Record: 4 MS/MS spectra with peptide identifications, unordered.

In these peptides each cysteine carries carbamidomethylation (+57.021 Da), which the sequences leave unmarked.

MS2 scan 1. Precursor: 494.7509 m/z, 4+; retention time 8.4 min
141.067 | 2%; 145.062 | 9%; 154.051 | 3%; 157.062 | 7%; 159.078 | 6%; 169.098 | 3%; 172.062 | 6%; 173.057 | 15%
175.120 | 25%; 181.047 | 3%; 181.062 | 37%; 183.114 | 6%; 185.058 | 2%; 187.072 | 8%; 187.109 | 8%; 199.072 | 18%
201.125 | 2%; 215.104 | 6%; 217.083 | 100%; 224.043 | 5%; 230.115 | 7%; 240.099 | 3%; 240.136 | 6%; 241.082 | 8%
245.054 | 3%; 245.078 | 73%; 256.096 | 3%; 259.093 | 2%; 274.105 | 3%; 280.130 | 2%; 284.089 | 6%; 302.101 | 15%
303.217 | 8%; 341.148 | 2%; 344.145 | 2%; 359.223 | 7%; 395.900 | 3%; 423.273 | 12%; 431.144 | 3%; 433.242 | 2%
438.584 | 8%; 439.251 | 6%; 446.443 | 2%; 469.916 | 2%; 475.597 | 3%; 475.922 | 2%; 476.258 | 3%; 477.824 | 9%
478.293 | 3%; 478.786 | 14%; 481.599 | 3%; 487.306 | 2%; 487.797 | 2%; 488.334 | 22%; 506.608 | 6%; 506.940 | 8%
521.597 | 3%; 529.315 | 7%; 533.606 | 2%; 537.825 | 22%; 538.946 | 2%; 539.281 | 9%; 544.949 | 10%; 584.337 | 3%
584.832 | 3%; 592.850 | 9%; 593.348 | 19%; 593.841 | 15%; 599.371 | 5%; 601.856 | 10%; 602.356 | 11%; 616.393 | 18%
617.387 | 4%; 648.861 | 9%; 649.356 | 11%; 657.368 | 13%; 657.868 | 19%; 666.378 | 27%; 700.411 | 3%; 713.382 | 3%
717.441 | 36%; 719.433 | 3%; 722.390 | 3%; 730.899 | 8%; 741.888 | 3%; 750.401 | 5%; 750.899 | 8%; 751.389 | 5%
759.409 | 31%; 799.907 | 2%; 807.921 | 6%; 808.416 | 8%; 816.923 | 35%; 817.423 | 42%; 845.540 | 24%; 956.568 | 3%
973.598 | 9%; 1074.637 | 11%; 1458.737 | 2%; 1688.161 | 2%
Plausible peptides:
- DEVDGEEQTQKTQGKKR, 99%
Identified fragments: a2+ 217.083 | b2+ 245.078 | y14++ M+1 817.423 | y6+ 717.441 | y14++ 816.923 | y13++ 759.409 | y11++ 666.378 | y1+ 175.120 | y7+ 845.540 | y9++ 537.825 | y4+ 488.334 | y11-NH3++ 657.868 | y10-NH3++ 593.348 | y5+ 616.393 | int. DG 173.057 | int. DGE 302.101 | y8-NH3++ 478.786 | y11-H2O++ 657.368 | y7++ 423.273 | y10++ M+1 602.356 | y9+ 1074.637 | y14+++ 544.949 | y10++ 601.856 | y8+ 973.598 | int. DG-CO 145.062 | y10-H2O++ 592.850 | y14-NH3++ 808.416 | int. VD-CO 187.109 | int. EE-H2O 241.082 | y13-NH3++ 750.899 | y12++ 730.899 | y2+ 303.217 | int. GE 187.072 | y13+++ M+1 506.940 | y6++ 359.223 | y9-NH3++ 529.315 | int. QT 230.115 | y14-H2O++ 807.921 | int. DGE-H2O 284.089 | int. VD 215.104 | y13+++ 506.608 | int. GE-CO 159.078 | y5-NH3+ 599.371 | y13-H2O++ 750.401 | y8-H2O++ 478.293 | int. DGEE 431.144 | y8-NH3+ 956.568 | y6-NH3+ 700.411 | y12-NH3++ 722.390 | y8++ 487.306 | b3+ 344.145 | int. EE 259.093

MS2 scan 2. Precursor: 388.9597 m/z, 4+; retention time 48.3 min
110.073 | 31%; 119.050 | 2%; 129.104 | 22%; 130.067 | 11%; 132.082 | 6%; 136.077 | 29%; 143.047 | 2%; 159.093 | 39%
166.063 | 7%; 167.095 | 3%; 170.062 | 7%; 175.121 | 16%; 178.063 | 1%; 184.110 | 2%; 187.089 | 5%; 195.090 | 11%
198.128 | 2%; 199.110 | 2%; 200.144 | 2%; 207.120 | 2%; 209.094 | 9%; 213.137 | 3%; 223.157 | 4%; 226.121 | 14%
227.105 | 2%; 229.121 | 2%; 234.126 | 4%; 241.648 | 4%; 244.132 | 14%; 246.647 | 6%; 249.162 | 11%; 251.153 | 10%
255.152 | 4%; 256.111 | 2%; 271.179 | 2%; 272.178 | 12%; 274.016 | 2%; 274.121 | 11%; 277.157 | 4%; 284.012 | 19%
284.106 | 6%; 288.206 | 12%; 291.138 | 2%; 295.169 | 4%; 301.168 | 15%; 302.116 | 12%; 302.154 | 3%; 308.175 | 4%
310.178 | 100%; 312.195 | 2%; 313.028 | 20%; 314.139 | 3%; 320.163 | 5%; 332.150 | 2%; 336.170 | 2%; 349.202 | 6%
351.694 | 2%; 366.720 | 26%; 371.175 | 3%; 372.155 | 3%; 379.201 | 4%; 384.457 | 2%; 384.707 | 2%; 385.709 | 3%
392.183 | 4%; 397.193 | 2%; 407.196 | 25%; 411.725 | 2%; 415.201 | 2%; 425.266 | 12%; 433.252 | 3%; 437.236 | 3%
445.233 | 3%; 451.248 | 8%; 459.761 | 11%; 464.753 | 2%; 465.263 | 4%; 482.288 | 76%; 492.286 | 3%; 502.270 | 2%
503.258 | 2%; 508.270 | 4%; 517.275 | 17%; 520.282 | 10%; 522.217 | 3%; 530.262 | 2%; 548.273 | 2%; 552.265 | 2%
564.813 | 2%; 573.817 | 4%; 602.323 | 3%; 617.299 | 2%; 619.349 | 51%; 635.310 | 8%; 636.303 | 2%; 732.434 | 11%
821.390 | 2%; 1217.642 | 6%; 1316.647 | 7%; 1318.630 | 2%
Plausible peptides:
- SRYLDWIHGHIR, 90%
Identified fragments: y5++ 310.178 | y4+ 482.288 | y5+ 619.349 | Imm-W 159.093 | Imm-H 110.073 | Imm-Y 136.077 | y6++ 366.720 | y8++ 517.275 | y1+ 175.121 | int. DW 302.116 | y2+ 288.206 | y3+ 425.266 | y6+ 732.434 | int. DW-CO 274.121 | int. HG 195.090 | y7++ 459.761 | int. YL-CO 249.162 | int. IH 251.153 | y7-NH3++ 451.248 | y4-NH3+ 465.263 | int. IHG 308.175 | y8-H2O++ 508.270 | y9++ 573.817 | int. IH-CO 223.157 | int. YLD 392.183 | y4++ 241.648 | int. YL 277.157 | int. IHGH 445.233 | y10+++ 437.236 | y3++ 213.137 | y5-NH3+ 602.323 | int. HG-CO 167.095 | y2-NH3+ 271.179 | int. HGH 332.150 | int. LD 229.121 | int. LDW 415.201 | y9-H2O++ 564.813 | precursor-H2O++++ 384.457 | y5+++ 207.120 | precursor-NH3++++ 384.707 | int. DWIH 552.265

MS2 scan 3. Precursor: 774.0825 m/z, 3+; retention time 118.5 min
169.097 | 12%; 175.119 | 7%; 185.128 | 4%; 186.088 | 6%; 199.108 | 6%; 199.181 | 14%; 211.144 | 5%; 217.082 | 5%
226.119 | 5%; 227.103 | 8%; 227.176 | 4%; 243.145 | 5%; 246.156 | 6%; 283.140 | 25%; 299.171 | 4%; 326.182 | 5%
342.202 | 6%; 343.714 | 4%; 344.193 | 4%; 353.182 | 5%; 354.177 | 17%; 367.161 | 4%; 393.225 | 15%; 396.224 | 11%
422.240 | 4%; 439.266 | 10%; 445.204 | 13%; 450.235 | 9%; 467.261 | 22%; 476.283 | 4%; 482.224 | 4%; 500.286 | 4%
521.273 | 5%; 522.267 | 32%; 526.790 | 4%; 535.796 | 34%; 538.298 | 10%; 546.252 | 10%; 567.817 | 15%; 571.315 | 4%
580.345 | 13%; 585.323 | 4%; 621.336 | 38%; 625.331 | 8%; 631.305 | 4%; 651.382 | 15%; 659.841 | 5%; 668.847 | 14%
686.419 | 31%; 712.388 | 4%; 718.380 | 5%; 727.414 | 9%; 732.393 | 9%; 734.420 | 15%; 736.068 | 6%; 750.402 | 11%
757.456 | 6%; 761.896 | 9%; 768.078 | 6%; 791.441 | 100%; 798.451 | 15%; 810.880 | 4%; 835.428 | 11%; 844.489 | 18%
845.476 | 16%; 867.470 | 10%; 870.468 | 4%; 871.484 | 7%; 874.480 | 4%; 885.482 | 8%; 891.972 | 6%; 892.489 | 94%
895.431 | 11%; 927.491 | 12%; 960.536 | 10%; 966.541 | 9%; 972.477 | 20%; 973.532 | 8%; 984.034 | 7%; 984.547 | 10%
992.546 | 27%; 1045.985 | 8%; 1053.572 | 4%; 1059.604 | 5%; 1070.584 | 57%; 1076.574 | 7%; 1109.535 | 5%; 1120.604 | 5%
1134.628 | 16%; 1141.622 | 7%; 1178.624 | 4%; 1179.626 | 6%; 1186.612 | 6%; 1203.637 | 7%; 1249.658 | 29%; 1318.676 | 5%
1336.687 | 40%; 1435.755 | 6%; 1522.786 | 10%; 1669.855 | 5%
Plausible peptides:
- APGQLALFSVSDKTGLVEFARN, 95%
Identified fragments: y12+ 1336.687 | y11+ 1249.658 | int. PGQ 283.140 | b5+ 467.261 | b4+ 354.177 | y10+ 1134.628 | b7+ 651.382 | b8+ 798.451 | y10++ 567.817 | y12++ 668.847 | int. PGQLAL 580.345 | b2+ 169.097 | y17++ 927.491 | int. PGQL 396.224 | y15++ 835.428 | y21+++ 750.402 | b6+ 538.298 | y14+ 1522.786 | b9-H2O+ 867.470 | b10+ 984.547 | a5+ 439.266 | y14++ 761.896 | b10-H2O+ 966.541 | b5-NH3+ 450.235 | b9+ 885.482 | y11++ 625.331 | y18++ 984.034 | y20++ 1076.574 | y16++ 891.972 | precursor-H2O+++ 768.078 | y13+ 1435.755 | b12+ 1186.612 | int. LVE 342.202 | y12-H2O++ 659.841 | b3+ 226.119 | y13++ 718.380 | a4+ 326.182 | y15+ 1669.855 | b6-NH3+ 521.273 | y12-H2O+ 1318.676 | b11-H2O+ 1053.572 | int. GQL 299.171

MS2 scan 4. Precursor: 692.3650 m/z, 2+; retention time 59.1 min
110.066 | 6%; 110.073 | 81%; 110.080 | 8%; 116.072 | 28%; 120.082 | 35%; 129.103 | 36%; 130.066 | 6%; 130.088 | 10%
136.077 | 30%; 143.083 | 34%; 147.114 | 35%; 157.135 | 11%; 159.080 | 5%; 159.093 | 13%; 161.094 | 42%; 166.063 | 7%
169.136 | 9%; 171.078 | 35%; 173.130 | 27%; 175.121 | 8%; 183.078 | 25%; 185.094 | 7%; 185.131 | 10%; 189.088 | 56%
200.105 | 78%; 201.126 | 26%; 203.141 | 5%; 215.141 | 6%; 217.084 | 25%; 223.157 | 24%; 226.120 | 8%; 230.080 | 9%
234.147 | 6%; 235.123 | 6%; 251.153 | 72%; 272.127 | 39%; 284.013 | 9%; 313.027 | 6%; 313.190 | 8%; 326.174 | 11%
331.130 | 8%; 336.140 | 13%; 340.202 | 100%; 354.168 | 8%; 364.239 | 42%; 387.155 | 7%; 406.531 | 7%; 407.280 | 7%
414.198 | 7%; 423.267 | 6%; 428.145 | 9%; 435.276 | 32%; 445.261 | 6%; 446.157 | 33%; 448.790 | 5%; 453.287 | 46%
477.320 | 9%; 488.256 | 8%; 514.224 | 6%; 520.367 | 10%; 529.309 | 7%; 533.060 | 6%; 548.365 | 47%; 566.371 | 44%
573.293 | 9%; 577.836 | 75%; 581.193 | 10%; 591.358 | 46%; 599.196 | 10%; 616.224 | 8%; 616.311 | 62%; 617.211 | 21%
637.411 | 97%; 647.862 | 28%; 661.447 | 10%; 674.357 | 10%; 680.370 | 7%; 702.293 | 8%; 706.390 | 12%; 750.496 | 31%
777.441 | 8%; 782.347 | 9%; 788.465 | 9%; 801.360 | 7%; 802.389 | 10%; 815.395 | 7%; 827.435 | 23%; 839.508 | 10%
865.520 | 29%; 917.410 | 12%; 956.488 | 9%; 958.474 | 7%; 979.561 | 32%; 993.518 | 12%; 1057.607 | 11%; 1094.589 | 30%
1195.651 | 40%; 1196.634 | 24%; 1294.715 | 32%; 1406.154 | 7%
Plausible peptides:
- STTDNDIALLHLA, 99%
Identified fragments: y3+ 340.202 | y6+ 637.411 | Imm-H 110.073 | b2+ 189.088 | y4+ 453.287 | y5+ 566.371 | a2+ 161.094 | int. LLH 364.239 | y11+ 1195.651 | b3-H2O+ 272.127 | b2-H2O+ 171.078 | int. TDND 446.157 | y4-H2O+ 435.276 | y9+ 979.561 | y7+ 750.496 | y10+ 1094.589 | y8+ 865.520 | b6-NH3+ 617.211 | y2-H2O+ 185.131 | int. LLHL 477.320 | int. TDN 331.130 | b6-H2O+ 616.224 | b4-H2O+ 387.155 | y2+ 203.141

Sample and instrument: The sample originates from Homo sapiens. Peptides were fragmented with HCD.